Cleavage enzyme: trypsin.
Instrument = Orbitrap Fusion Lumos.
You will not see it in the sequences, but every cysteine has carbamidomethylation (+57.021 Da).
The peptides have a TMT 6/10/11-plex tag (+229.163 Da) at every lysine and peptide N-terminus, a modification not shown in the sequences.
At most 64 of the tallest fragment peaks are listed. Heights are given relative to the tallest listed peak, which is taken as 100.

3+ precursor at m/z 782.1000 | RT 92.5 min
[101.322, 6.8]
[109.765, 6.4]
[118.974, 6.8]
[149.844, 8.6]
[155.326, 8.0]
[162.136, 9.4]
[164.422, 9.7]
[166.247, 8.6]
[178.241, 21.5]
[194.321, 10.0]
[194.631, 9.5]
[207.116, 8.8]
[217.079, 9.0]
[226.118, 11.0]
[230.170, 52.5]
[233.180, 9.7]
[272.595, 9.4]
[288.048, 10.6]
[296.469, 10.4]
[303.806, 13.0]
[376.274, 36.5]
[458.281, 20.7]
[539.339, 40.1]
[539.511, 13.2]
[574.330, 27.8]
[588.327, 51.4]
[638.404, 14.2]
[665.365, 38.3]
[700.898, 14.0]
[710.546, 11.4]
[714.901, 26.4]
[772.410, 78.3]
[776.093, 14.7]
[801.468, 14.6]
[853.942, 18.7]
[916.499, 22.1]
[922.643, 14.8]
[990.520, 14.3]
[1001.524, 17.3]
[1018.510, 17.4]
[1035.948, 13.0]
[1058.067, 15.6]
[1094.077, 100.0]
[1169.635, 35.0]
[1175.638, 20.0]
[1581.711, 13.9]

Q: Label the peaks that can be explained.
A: 772.41 is b(10)++; 230.17 is tag ion; 588.33 is b(6)++; 539.34 is y(2); 665.37 is b(8)++; 376.27 is y(1); 1169.64 is y(8); 714.90 is b(9)++; 916.50 is y(5); 458.28 is b(2); 1175.64 is b(6); 853.94 is b(11)++; 1001.52 is y(13)++; 776.09 is p-H2O+++; 801.47 is y(4); 638.40 is y(3)

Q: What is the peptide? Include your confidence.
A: LDKACEPGVDYVYK (0.99)

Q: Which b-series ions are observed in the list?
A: b2, b6, b8, b9, b10 and b11.

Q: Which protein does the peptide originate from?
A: Complement C3 (C3, Q2UVX4, Bos taurus), residues 1531 to 1544; it is shared, with other genes numbering 1.

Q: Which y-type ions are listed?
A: y1, y2, y3, y4, y5, y8 and y13.

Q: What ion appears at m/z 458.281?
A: At m/z 458.281: b(2), corresponding to the first 2 residues (LD), charge 1+.